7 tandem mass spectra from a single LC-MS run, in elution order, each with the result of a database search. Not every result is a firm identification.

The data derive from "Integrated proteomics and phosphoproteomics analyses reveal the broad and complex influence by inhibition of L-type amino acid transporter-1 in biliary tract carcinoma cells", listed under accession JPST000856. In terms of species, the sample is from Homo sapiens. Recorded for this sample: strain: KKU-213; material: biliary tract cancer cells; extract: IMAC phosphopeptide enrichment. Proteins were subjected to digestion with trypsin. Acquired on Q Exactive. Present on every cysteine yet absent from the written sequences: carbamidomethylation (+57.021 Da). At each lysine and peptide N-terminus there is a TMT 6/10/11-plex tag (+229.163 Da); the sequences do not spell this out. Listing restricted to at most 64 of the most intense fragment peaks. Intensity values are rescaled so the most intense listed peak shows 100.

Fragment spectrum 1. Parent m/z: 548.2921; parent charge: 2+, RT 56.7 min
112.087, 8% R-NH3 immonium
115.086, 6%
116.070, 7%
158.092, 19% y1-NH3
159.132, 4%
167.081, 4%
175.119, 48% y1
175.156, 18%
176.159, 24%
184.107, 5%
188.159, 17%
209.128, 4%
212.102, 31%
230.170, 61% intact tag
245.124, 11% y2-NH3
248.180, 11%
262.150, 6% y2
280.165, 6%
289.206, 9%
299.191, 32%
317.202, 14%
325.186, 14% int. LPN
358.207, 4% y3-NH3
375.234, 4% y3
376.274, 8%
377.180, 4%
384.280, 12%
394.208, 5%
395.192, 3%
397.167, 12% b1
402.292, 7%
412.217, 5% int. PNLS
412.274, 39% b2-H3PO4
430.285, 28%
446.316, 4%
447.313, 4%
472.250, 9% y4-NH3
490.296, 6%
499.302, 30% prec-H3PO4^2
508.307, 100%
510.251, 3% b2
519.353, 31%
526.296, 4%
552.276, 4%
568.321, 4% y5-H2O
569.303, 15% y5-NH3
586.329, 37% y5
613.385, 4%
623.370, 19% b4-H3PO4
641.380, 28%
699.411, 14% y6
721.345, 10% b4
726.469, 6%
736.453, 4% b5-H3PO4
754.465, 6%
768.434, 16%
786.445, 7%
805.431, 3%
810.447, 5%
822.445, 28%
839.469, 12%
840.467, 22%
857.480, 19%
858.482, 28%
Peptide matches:
* S(ph)LPNLSR: confident, 99%
Molecular formula: C41[13C]4H80N12[15N]O16P | Error: +0.8 ppm | Share of listed intensity explained: 39% | Bond coverage: 5 of 6

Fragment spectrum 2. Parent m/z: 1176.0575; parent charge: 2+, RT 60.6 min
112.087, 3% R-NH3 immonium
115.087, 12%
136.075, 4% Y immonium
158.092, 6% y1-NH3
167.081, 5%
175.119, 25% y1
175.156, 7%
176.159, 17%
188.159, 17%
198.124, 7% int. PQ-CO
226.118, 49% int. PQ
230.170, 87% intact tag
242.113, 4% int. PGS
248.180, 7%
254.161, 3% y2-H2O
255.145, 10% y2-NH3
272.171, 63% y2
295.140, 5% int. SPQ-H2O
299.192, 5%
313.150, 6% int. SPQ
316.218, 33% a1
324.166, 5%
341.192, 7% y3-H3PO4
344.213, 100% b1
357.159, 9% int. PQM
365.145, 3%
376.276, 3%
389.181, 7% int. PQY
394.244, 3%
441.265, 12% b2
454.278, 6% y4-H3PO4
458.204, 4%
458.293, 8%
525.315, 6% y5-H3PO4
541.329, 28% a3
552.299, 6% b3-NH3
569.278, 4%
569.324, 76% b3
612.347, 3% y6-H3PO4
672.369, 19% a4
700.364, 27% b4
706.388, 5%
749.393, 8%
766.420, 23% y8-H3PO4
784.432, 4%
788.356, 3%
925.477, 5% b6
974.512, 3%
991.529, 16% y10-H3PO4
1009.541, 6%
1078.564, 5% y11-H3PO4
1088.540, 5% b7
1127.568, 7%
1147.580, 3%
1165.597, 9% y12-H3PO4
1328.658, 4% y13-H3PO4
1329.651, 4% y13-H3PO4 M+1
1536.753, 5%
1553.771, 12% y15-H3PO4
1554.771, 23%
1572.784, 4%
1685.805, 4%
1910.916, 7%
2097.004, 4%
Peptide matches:
* NPQMPQYSSPQPGSALS(ph)PR: confident, 99%
Molecular formula: C95[13C]4H157N27[15N]O34PS | Error: +1.0 ppm | Share of listed intensity explained: 79% | Bond coverage: 8 of 18

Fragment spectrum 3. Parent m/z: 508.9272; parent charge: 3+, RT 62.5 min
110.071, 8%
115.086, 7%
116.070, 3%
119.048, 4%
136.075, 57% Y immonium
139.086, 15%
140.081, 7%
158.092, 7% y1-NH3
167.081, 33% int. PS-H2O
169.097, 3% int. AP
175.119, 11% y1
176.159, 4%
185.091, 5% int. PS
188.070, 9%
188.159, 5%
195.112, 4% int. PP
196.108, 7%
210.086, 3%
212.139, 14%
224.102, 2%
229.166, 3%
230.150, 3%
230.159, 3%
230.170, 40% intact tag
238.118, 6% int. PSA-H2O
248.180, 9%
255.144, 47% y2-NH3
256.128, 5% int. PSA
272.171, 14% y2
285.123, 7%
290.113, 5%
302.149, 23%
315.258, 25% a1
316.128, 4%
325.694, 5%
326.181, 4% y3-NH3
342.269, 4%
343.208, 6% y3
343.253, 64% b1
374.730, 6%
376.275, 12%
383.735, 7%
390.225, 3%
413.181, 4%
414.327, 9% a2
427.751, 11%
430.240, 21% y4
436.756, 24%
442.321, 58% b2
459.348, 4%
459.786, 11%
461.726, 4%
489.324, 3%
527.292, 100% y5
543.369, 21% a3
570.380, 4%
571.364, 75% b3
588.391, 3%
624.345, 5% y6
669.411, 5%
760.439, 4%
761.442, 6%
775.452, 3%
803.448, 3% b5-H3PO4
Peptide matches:
* IVEYS(ph)PPSAPR: confident, 98%
Molecular formula: C63[13C]4H107N15[15N]O22P | Error: +0.6 ppm | Share of listed intensity explained: 70% | Bond coverage: 9 of 10

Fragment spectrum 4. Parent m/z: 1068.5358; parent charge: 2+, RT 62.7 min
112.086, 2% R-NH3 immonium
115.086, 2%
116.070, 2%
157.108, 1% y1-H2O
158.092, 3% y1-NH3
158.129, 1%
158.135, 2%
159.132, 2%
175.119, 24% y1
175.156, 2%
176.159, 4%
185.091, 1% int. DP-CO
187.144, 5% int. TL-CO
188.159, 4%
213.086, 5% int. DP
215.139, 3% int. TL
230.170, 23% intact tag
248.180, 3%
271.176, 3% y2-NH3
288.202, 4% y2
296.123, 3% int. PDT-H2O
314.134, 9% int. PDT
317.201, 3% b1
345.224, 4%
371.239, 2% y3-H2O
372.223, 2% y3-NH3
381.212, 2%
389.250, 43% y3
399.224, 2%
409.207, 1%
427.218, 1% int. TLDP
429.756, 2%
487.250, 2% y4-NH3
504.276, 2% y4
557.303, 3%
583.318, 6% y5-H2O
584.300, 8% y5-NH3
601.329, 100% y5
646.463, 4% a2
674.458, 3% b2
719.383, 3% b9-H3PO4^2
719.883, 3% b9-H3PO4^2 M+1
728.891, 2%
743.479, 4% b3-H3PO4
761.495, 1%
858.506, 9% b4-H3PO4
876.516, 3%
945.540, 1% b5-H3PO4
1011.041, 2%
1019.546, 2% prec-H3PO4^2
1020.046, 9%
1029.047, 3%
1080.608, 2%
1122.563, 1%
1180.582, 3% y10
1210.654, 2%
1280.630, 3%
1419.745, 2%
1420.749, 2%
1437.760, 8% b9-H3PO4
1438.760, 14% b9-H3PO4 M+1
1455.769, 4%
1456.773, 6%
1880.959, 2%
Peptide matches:
* SKS(ph)DSYTLDPDTLR: leaning, 70%
* SKSDS(ph)YTLDPDTLR: doubtful, 25%
* SKSDSYT(ph)LDPDTLR: doubtful, 5%
These differ only in where the modification sits.

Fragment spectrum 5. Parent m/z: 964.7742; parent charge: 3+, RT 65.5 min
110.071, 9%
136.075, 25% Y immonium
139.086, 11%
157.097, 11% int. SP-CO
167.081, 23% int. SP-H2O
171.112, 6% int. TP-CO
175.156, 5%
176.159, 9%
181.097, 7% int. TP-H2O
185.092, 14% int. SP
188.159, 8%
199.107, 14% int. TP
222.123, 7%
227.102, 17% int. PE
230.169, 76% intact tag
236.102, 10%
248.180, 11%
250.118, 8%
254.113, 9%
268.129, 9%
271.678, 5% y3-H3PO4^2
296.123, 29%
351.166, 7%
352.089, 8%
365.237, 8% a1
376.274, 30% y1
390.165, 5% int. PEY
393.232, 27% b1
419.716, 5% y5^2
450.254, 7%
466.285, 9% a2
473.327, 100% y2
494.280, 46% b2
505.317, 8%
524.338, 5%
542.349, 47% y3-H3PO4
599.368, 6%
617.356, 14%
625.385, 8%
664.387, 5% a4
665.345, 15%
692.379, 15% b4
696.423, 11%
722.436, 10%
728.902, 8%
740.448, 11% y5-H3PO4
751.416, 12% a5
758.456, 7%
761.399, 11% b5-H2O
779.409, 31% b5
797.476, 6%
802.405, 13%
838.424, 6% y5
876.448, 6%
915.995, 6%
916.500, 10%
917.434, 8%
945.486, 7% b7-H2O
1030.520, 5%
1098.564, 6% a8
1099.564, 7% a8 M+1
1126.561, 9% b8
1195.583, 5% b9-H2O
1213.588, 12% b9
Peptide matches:
* YTPTSPSYSPSSPEYT(ph)PTS(ph)PK: tentative, 60%
* YTPTSPSYSPSS(ph)PEYTPTS(ph)PK: doubtful, 20%
* YTPTSPSYSPSSPEY(ph)TPTS(ph)PK: doubtful, 10%
These differ only in where the modification sits.

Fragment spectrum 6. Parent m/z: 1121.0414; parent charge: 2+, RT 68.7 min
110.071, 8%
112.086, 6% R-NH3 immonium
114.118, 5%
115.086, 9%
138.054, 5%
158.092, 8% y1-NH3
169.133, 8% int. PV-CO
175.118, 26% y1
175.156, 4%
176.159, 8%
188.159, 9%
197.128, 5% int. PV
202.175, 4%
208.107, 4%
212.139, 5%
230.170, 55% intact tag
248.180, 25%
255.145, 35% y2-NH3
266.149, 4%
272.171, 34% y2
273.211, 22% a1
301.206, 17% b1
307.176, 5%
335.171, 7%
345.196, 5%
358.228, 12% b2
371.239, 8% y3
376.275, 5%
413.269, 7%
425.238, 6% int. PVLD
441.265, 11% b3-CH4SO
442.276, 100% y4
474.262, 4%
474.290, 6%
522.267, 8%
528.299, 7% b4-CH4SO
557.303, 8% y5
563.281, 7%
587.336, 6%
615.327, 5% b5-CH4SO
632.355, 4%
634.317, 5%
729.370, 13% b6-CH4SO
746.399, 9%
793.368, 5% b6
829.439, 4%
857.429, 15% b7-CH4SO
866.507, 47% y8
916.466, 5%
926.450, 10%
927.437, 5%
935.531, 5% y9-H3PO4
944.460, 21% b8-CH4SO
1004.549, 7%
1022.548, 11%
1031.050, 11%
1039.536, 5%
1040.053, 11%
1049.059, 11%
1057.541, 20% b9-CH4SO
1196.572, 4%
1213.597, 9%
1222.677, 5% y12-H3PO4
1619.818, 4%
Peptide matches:
* AGM(ox)SSNQSISS(ph)PVLDAVPR: fairly confident, 95%
Molecular formula: C87[13C]4H155N25[15N]O35PS | Error: -1.3 ppm | Share of listed intensity explained: 66% | Bond coverage: 9 of 18

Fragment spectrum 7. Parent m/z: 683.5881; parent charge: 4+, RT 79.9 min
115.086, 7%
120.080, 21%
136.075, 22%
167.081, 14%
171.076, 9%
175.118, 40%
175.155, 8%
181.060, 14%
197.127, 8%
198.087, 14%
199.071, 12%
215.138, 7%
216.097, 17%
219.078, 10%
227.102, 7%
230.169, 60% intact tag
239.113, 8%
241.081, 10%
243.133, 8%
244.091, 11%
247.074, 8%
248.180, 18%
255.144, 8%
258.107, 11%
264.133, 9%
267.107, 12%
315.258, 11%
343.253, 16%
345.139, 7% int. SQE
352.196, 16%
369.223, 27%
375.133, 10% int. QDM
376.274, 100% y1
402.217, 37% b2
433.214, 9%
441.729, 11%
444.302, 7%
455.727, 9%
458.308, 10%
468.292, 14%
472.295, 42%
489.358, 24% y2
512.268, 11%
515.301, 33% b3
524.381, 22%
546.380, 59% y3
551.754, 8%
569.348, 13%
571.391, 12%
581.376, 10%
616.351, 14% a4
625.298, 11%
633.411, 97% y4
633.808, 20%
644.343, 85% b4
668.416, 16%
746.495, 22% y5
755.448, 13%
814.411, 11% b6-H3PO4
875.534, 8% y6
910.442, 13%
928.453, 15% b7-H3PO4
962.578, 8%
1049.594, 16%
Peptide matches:
* GDLETS(ph)NLQDMQSQEISGLK: tentative, 50%
* GDLET(ph)SNLQDMQSQEISGLK: tentative, 45%
These differ only in where the modification sits.